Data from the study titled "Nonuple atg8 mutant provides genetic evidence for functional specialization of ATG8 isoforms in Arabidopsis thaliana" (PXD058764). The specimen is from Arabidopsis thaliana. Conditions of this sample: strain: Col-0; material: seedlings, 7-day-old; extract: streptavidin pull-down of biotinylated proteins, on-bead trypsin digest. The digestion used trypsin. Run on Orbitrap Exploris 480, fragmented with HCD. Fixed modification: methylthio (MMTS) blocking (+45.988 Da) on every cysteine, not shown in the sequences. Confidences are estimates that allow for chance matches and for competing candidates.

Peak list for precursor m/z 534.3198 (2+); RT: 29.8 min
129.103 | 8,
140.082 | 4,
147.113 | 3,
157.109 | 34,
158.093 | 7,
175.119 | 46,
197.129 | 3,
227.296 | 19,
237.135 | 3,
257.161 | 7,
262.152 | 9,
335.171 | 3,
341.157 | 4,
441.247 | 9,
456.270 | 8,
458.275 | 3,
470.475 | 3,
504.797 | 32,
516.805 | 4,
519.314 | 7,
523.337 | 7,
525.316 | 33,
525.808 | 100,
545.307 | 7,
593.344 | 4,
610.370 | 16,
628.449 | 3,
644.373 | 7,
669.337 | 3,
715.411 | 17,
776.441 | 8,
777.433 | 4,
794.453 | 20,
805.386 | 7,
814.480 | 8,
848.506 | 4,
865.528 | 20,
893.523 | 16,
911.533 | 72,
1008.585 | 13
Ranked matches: {"RPVAVSPSVR": "99%"}
Chemical formula: C46H82N16O13
Calculated monoisotopic mass: 1066.6247 Da
Precursor mass error: +0.3 ppm
Neutral mass: 1066.625 Da
Peptide ends: one end was not made by the enzyme
Fragment annotation: 157.109: y(1)-H2O | 158.093: y(1)-NH3 | 175.119: y(1) | 197.129: int PV | 237.135: b(2)-NH3 | 257.161: y(2)-NH3 | 441.247: y(4)-NH3 | 456.270: y(9)++ | 458.275: y(4) | 523.337: b(5) | 525.316: p-H2O++ | 525.808: p-NH3++ | 545.307: y(5) | 593.344: b(6)-NH3 | 610.370: b(6) | 644.373: y(6) | 715.411: y(7) | 776.441: b(8)-H2O | 777.433: b(8)-NH3 | 794.453: b(8) | 814.480: y(8) | 865.528: a(9) | 893.523: b(9) | 911.533: y(9)